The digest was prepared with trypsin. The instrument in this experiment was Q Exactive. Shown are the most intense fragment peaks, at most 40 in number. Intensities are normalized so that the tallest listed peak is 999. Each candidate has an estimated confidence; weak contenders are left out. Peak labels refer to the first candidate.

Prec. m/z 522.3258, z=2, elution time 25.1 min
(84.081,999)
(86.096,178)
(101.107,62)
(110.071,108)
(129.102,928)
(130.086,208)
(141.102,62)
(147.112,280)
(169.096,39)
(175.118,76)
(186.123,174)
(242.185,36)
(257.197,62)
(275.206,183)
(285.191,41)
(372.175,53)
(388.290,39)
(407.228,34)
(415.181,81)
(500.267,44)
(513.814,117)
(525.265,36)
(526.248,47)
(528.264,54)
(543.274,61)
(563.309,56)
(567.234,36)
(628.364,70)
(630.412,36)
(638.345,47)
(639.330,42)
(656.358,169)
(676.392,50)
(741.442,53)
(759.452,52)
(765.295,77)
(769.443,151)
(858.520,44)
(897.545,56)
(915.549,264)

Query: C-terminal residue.
Lysine, i.e. K.

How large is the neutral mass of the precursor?
1042.637 Da, calculated as (m/z − 1.00728) × 2.

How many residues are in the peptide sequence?
Number of residues: 9.

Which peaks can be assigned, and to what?
147.112  y1+ +K
275.206  y2+ +K
388.290  y3+ +I
630.412  y5+ +EI
759.452  y6+ +E
858.520  y7+ +V
915.549  y8+ +G
186.123  b2+ +KG
285.191  b3+ +V
543.274  b5+ +EE
656.358  b6+ +I
769.443  b7+ +I
897.545  b8+ +K
129.102  y1-H2O+
130.086  y1-NH3+
741.442  y6-H2O+
169.096  b2-NH3+
525.265  b5-H2O+
526.248  b5-NH3+
638.345  b6-H2O+
639.330  b6-NH3+
101.107  a1+
257.197  a3+
628.364  a6+
513.814  precursor-NH3++
242.185  int(IK)
372.175  int(EEI)
415.181  int(GVEE)
84.081  Imm-K-NH3
86.096  Imm-L/I

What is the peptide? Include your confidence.
KGVEEIIKK, high

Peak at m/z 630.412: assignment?
m/z 630.412 is labelled y5+, which refers to the last 5 residues (EIIKK), charge 1+.

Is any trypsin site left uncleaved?
Missed sites: 2, after K1 and K8.

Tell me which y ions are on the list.
y1, y2, y3, y5, y6, y7 and y8.